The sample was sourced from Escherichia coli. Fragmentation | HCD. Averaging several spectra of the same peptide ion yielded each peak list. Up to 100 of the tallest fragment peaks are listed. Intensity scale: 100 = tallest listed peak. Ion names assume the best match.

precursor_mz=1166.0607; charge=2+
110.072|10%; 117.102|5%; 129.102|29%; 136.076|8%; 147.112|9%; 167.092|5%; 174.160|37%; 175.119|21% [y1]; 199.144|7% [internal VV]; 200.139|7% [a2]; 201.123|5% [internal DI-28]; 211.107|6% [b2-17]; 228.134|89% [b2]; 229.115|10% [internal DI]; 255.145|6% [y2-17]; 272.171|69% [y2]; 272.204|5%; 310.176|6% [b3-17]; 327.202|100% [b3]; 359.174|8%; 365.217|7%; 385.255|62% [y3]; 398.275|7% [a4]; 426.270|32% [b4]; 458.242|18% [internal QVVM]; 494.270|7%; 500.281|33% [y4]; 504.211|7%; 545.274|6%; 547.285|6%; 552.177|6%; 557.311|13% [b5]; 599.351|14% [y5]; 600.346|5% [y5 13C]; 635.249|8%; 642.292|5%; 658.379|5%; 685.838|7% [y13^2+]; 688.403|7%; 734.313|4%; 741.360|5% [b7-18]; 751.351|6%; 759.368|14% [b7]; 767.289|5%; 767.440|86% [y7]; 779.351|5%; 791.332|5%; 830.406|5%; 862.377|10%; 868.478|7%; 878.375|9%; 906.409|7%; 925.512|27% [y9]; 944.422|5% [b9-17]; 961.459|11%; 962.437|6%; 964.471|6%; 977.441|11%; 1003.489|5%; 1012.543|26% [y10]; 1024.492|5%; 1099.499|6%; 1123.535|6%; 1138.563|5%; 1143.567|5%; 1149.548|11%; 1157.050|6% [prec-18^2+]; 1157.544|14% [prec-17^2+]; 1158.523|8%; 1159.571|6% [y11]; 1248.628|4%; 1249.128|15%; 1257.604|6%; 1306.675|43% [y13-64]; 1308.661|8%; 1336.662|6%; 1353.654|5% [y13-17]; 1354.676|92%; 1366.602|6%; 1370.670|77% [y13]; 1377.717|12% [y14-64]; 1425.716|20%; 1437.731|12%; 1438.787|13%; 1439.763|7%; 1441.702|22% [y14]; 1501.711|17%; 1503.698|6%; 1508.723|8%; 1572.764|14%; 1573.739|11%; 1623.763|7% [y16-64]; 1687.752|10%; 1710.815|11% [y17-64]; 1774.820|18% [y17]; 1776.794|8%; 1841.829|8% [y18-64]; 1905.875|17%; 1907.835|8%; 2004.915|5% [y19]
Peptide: VQVVMSDMAPNM[Oxidation]SGTPAVDIPR [0.75] / VQVVMSDM[Oxidation]APNMSGTPAVDIPR [0.20]
The site of the modification is ambiguous.
Source protein: Ribosomal RNA large subunit methyltransferase E (rlmE, P0C0R7) | Location: 118-139